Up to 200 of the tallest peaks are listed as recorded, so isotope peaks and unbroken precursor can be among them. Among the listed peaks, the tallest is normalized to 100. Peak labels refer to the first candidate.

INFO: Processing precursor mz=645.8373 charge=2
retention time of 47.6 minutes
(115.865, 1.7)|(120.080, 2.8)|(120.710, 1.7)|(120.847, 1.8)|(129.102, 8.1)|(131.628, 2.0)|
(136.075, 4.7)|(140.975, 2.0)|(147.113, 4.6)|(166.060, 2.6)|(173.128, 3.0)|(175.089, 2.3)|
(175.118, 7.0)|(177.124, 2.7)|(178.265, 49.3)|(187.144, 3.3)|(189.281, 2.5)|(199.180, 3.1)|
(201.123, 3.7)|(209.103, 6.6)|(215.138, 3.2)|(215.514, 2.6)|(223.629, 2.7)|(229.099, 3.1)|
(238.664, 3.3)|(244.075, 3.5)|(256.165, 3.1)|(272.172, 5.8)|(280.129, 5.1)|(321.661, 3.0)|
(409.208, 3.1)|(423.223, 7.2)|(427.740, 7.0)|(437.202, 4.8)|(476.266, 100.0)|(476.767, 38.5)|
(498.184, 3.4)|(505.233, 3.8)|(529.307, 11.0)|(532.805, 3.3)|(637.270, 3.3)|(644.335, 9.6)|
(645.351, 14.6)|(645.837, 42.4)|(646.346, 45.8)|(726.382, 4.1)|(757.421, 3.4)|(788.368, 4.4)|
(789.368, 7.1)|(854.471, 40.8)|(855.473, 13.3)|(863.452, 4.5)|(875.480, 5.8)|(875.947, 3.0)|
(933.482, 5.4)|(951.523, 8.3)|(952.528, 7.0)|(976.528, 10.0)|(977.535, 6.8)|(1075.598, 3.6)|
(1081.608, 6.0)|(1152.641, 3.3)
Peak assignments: 175.118: y(1)+, 272.172: y(2)+, 529.307: y(4)+, 757.421: y(6)+, 854.471: y(7)+, 427.740: y(7)++, 951.523: y(8)+, 476.266: y(8)++, 532.805: y(9)++, 437.202: b(4)+, 409.208: a(4)+, 645.837: precursor++, 423.223: internal-DLPP, 476.767: y(8)++ isotope, 855.473: y(7)+ isotope, 952.528: y(8)+ isotope
Leading candidate: (-17.03)-QDLPPLDEKPR
Confidence in the match: very high
PTMs: cyclisation to pyroglutamate on the N-terminus
Theoretical neutral mass: 1289.6616 Da
Precursor mass error: -1.2 ppm
Explained intensity: 52%
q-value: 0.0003
Residues the ladder does not order: Q1-D2, L6-D7, E8-K9

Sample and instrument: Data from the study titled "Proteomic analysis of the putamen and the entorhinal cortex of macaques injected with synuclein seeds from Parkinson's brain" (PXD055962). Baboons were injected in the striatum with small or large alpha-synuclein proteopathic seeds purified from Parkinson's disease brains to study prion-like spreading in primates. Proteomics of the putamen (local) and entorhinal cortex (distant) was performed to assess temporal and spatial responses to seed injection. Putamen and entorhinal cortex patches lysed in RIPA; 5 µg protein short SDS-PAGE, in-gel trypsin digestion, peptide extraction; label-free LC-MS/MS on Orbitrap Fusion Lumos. Sample details: organism: Papio (baboon). Digestion of the proteins employed trypsin. The mass spectrometer used was Orbitrap Fusion Lumos, with HCD as the fragmentation method.